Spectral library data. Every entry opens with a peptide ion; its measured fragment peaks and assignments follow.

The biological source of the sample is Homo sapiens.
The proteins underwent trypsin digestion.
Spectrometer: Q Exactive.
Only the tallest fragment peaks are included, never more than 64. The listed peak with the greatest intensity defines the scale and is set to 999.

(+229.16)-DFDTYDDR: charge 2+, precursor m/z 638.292
110.072 30
112.087 58 imm R-17
116.072 34
136.076 111 imm Y
157.109 21 y1-18
158.090 115
175.120 704 y1
188.160 27
230.171 167 cleaved tag
248.182 78
273.120 94 y2-17
273.214 36
290.147 999 y2
345.198 200 b1
388.147 39 y3-17
464.273 40 a2
492.267 68 b2
607.295 547 b3
629.286 58 p-18^2+
669.287 291 y5
708.343 190 b4
843.410 55 a5
871.407 79 b5
931.382 144 y7
986.434 566 b6
1101.456 190 b7
1118.451 224
1120.452 101
Assignment confidence: almost certain

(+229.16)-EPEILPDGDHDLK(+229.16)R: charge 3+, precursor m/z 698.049
110.071 79 imm H
136.061 30
152.056 25
159.132 22
175.119 139 y1
199.107 30 int(PE-28)
227.101 139 int(PE)
230.169 273 cleaved tag
248.179 172
323.232 285 y3^2+
331.216 174 a1
340.184 155 int(PEI)
359.210 467 b1
376.275 32
380.745 41 y4^2+
449.274 999 y5^2+
453.268 45 int(PEIL)
526.290 64 y7-18^2+
535.298 716 y7^2+
557.312 35 a3
585.302 218 b3
641.336 201 y9^2+
645.457 58 y3
665.354 42
670.391 70
692.376 148 p-17^3+
811.471 216 b5
858.463 79 y13-18^2+
867.466 505 y13^2+
959.002 110
968.007 269
1023.549 195 b7
1069.592 63 y7
1195.599 152 b9
Assignment confidence: almost certain

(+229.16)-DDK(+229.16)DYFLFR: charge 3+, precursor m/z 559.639
110.071 75
112.086 39 imm R-17
116.070 44
120.081 285 imm F
136.072 54
152.056 45
158.092 70 y1-17
175.118 347 y1
190.097 47
198.075 64
230.169 209 cleaved tag
233.163 30
248.180 81
305.159 55 y2-17
322.186 37 y2
327.117 44
345.195 66 b1
460.221 139 b2
466.756 560 b4^2+
481.749 130
548.288 330 b5^2+
607.825 352
609.347 240 y7^2+
621.822 585 b6^2+
664.365 136
666.857 126 y8^2+
678.364 342 b7^2+
724.368 152
745.401 321 y5
751.889 226
760.388 999
774.378 57
Assignment confidence: almost certain

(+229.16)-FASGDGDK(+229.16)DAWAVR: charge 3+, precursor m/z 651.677
102.055 88
110.072 60
120.081 47 imm F
136.064 54
152.056 56
159.091 95 imm W
173.149 27
175.118 310 y1
188.160 35
230.169 357 cleaved tag
248.179 103
349.242 66 a1
448.273 81 b2
537.814 358 y7^2+
561.327 38
578.356 53
602.339 424 y5
623.838 582 y9^2+
676.345 533 b9^2+
707.355 268 b5
711.863 214 b10^2+
753.376 113 y12^2+
788.891 205 y13^2+
804.902 201 b11^2+
840.421 320 b12^2+
862.429 130
879.403 150 b7
889.946 208
898.447 999
Assignment confidence: almost certain